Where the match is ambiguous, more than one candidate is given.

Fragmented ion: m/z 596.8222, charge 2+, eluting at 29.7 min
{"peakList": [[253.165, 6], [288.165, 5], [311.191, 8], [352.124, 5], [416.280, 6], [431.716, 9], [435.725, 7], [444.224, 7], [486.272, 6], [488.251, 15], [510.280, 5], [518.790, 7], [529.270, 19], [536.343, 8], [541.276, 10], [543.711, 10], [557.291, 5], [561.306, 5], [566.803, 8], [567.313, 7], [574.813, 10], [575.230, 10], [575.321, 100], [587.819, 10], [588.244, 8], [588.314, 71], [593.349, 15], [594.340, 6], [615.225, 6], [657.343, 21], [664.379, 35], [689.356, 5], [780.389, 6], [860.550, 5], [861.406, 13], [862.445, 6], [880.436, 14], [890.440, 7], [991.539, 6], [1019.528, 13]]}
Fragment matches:
m/z 593.349: y5
m/z 664.379: y6 +A
m/z 880.436: y8 +TD
m/z 518.790: y9^2 +R
m/z 529.270: b4
m/z 657.343: b6 +AG
m/z 575.321: y5-H2O
m/z 288.165: y5-H2O^2
m/z 862.445: y8-H2O
m/z 431.716: y8-H2O^2
m/z 1019.528: y9-NH3
m/z 510.280: y9-NH3^2
m/z 444.224: b8-H2O^2
m/z 587.819: precursor-H2O^2
m/z 588.314: precursor-NH3^2
Top candidate: [Carbamyl]-IRTDAGFTLR
Reliability: favoured, 80%
Next best: other (outside chance, 20%)
Neutral mass: 1191.630 Da

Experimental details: Species of origin: Ovis aries. Enzyme used for proteolysis: trypsin. The experiment used timsTOF Pro as its mass spectrometer.